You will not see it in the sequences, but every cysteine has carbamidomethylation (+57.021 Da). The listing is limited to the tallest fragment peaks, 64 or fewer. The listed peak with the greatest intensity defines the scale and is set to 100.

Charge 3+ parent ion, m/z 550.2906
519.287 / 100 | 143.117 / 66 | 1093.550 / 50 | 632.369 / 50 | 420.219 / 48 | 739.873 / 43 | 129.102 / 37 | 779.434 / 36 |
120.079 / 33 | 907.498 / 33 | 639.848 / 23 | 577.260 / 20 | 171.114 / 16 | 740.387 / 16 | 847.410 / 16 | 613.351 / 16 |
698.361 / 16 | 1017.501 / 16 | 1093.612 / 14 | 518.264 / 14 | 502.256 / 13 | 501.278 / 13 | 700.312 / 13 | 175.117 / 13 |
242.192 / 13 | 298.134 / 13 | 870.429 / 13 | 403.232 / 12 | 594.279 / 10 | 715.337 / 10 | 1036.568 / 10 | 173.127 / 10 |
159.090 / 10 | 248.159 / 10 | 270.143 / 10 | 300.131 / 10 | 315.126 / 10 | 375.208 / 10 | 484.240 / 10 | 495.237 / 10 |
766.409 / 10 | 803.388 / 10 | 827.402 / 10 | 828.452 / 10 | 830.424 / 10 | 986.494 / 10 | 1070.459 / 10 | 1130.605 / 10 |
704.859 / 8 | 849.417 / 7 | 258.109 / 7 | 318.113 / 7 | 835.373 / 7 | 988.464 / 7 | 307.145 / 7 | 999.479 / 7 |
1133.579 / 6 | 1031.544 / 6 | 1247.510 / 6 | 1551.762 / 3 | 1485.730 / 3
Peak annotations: 175.117 [y(1)+ +R], 420.219 [y(4)+ +GTS], 519.287 [y(5)+ +V], 632.369 [y(6)+ +L], 779.434 [y(7)+ +F], 907.498 [y(8)+ +Q], 1093.550 [y(10)+ +GE], 639.848 [y(12)++ +GK], 739.873 [y(14)++ +AE], 171.114 [b(2)+ +AV], 870.429 [b(9)+], 1017.501 [b(10)+ +F], 1130.605 [b(11)+ +L], 501.278 [y(5)-H2O+], 502.256 [y(5)-NH3+], 270.143 [b(6)-NH3++], 999.479 [b(10)-H2O+], 143.117 [a(2)+], 258.109 [internal EQ], 315.126 [internal GEQ], 120.079 [Imm-F]
Likeliest peptide: AVAEGKGEQFLVGTSR
Estimated confidence: confident
Modified residues: none | Elemental formula: C71H117N21O24 | Mass error: -4.9 ppm | Intensity explained: 58% | Cleavages seen: 9 of 15 | Observed mass: 1647.850 Da

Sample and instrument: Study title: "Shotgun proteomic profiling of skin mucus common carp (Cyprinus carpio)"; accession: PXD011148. Sample species: Cyprinus carpio. The protease here was trypsin. Spectra from TripleTOF 5600.